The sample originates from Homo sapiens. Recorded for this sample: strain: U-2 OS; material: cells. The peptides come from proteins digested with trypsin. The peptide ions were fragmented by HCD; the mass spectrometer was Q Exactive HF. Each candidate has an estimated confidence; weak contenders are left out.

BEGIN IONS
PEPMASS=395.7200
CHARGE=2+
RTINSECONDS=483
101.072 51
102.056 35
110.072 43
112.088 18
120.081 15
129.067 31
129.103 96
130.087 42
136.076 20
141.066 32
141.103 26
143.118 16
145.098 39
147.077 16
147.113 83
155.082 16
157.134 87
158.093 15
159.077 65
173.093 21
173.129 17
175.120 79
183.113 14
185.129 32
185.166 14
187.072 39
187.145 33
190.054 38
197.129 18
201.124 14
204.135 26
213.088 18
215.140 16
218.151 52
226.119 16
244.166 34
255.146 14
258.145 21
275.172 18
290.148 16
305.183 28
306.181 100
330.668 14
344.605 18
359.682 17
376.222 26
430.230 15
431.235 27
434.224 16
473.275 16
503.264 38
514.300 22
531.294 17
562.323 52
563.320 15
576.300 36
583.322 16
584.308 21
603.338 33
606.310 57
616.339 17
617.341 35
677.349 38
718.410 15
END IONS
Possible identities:
1. LTAEATGK (strong)
2. ITAEATGK (very weak)
Mods: none | Molecular formula: C33H59N9O13 | Error: +2.8 ppm | Bond coverage: 6 of 7 | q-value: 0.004
Interpreted peaks for the first candidate: y1 (147.113), y2 (204.135), y3 (305.183), y4 (376.222), y6 (576.300), y7 (677.349), b2 (215.140), y1-H2O (129.103), y1-NH3 (130.087), y7-NH3^2 (330.668), b2-H2O (197.129), a2 (187.145), Imm-E (102.056)